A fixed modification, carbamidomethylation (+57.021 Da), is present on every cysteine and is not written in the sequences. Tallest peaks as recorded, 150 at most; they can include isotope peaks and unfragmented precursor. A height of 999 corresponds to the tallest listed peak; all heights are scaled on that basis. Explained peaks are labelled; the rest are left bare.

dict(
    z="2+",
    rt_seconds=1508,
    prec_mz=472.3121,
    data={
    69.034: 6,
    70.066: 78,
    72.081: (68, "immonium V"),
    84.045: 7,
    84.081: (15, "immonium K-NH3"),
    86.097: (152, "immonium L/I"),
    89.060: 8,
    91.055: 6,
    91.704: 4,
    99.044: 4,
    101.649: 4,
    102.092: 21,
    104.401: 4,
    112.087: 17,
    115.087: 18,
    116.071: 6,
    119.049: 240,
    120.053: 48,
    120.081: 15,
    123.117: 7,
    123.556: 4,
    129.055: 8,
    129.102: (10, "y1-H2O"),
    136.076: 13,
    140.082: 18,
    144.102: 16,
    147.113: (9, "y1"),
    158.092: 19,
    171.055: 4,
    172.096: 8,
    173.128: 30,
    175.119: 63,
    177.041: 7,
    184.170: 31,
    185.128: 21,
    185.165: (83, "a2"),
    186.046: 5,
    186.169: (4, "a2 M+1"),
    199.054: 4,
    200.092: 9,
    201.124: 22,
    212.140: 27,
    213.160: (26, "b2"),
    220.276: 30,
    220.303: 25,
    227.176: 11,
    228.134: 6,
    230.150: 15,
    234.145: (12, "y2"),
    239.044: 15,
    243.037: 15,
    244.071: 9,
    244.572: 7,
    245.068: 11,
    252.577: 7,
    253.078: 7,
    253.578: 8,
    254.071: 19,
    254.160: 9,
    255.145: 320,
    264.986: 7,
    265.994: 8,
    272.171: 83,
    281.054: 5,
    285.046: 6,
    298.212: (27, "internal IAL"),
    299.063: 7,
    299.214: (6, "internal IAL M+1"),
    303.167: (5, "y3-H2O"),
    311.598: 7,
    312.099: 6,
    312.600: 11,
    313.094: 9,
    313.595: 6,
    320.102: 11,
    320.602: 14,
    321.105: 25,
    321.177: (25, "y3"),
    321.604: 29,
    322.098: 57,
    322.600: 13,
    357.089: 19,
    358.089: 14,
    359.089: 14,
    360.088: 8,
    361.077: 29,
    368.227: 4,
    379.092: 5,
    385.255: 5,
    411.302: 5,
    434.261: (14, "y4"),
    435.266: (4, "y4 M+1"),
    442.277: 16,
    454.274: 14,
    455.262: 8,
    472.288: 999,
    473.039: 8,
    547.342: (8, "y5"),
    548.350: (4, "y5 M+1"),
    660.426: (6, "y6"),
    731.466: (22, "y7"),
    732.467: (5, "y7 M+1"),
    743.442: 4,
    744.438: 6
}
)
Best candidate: VIALLLSSK
Match probability: 99%
Mods: none | Calculated mass: 942.6114 Da | Error: -1.8 ppm | Bonds covered: 7 of 8 | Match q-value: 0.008 | Protein match: PRE-binding protein (PF3D7_1011800, Q8IJS7) | Position in protein: 805-813 | Neutral mass: 942.610 Da

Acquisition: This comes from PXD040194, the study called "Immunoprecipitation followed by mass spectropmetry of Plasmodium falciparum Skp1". Sample species: Plasmodium falciparum 3D7. Proteins were digested with trypsin. Acquired on Q Exactive HF with HCD.